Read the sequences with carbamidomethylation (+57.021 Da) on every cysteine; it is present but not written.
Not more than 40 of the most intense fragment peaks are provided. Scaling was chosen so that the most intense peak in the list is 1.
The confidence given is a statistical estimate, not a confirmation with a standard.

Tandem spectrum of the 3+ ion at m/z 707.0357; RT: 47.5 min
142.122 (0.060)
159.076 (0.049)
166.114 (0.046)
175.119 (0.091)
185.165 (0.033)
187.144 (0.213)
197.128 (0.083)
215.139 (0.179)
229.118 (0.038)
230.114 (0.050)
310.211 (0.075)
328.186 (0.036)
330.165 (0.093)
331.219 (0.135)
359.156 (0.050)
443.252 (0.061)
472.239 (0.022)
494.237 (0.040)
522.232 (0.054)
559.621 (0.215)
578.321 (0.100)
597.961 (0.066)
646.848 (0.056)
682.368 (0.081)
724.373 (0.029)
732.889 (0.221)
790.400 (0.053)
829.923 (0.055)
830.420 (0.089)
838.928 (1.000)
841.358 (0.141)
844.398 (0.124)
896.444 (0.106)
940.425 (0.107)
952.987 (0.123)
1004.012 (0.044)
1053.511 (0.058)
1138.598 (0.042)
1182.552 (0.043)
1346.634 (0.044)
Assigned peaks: 175.119 -> y1 +R, 331.219 -> y2 +R, 166.114 -> y2^2, 578.321 -> y10^2, 646.848 -> y11^2 +H, 682.368 -> y12^2 +A, 732.889 -> y13^2 +T, 790.400 -> y14^2 +D, 838.928 -> y15^2 +P, 896.444 -> y16^2 +D, 597.961 -> y16^3, 952.987 -> y17^2 +L, 215.139 -> b2 +LT, 443.252 -> b4 +LD, 1138.598 -> y10-NH3, 724.373 -> y13-NH3^2, 829.923 -> y15-H2O^2, 830.420 -> y15-NH3^2, 197.128 -> b2-H2O, 310.211 -> b3-H2O, 187.144 -> a2, 229.118 -> int(LD), 330.165 -> int(TLD), 522.232 -> int(PDTAH)
Top hit: LTLDPDTAHPALMLSPDRR (prob. 99%)
Modifications: none; Intensity explained: 73%; Residues the ladder does not order: L1-T2, P10-D17

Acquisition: The sample material stems from Homo sapiens. These are HCD spectra.